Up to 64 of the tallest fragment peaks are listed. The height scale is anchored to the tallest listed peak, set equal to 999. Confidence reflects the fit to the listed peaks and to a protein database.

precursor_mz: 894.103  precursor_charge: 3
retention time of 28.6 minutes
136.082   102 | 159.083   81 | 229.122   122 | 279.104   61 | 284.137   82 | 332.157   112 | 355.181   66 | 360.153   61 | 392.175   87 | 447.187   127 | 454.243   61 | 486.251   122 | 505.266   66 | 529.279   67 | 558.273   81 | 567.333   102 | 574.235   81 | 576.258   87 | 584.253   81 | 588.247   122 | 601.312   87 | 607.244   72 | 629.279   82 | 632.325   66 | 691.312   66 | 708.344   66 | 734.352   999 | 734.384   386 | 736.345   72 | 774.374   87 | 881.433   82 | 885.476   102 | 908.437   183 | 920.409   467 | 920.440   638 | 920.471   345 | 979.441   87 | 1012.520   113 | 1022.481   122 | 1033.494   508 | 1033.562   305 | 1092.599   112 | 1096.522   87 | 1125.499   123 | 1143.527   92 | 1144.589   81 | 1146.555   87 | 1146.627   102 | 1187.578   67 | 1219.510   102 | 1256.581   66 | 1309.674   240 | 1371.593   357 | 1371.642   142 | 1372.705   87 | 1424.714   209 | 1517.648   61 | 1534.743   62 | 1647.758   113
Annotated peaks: y5 (734.352), y6 +W (920.440), y8 +LI (1146.627), y9 +Y (1309.674), y10 +D (1424.714), b11 (1143.527), b12 +I (1256.581), b13 +D (1371.642), b15 +YL (1647.758), b3-H2O (332.157), b11-H2O (1125.499), b14-NH3 (1517.648), int. IDYL (505.266)
Best candidate: TTFFGGNSISMIDYLIWPWFER
Confidence: 90%
Not ruled out: none in contention
Share of listed intensity explained: 33%; Cleavages seen: 7 of 21; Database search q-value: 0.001

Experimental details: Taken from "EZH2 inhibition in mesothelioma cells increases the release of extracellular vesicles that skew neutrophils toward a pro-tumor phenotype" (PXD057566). This sample is of Homo sapiens origin. Experimental condition: strain: MSTO-211H; health: malignant pleural mesothelioma; material: spheroid cell lysate; treatment: untreated control; time: 72 h; setting: multicellular spheroids; method: micro-LC C18, TripleTOF 5600+, positive mode. Digestion protease: trypsin.